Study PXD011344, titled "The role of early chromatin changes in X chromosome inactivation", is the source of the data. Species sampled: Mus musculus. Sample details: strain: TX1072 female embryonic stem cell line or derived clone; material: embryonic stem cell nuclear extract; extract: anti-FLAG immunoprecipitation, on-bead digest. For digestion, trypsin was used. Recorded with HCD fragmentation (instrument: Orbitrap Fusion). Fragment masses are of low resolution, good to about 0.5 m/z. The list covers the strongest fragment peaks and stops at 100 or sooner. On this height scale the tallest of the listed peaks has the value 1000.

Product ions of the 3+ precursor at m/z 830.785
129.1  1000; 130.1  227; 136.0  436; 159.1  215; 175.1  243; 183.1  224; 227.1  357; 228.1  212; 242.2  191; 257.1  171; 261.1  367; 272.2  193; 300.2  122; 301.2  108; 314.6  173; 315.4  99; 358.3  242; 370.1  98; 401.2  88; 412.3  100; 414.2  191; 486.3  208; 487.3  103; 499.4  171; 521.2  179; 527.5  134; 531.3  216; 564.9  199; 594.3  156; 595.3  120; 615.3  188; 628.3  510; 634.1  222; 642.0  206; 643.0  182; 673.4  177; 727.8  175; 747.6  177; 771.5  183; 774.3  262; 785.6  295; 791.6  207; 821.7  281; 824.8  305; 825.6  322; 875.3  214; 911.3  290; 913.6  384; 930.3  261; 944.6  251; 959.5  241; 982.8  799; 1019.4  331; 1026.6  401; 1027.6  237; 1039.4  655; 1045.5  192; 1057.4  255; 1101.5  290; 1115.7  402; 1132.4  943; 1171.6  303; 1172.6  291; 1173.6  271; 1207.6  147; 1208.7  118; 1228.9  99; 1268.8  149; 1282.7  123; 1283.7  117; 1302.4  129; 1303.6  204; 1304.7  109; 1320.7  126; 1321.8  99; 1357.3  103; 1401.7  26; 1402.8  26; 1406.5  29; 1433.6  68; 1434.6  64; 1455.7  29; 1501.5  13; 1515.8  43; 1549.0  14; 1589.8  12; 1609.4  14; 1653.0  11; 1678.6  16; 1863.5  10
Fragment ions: y2 at 261.1 | y10 at 1207.6 | y11 at 1320.7 | y12 at 1433.6 | y13^2 at 774.3 | y15^2 at 875.3 | y17^2 at 982.8 | y18^2 at 1039.4 | y19^2 at 1132.4 | b3 at 414.2 | b8 at 944.6 | b9 at 1057.4 | b19^2 at 1115.7 | y1-H2O at 129.1 | y4-H2O at 486.3 | y11-NH3 at 1303.6 | a4 at 499.4 | precursor-H2O^3 at 824.8 | imm. Y at 136.0 | imm. W at 159.1 | y10 iso1 at 1208.7 | y11-NH3 iso1 at 1304.7 | y11 iso1 at 1321.8 | y12 iso1 at 1434.6
Peptide candidates: {"KVWINTSDIILVGLRDYQDNK": "99%"}
Monoisotopic mass: 2489.3278 Da | Matched intensity: 40% | Cleavages seen: 9 of 20 | Observed mass: 2489.333 Da | Order taken from the database: K1-V2, N5-T6, S7-D8, V12-D19, N20-K21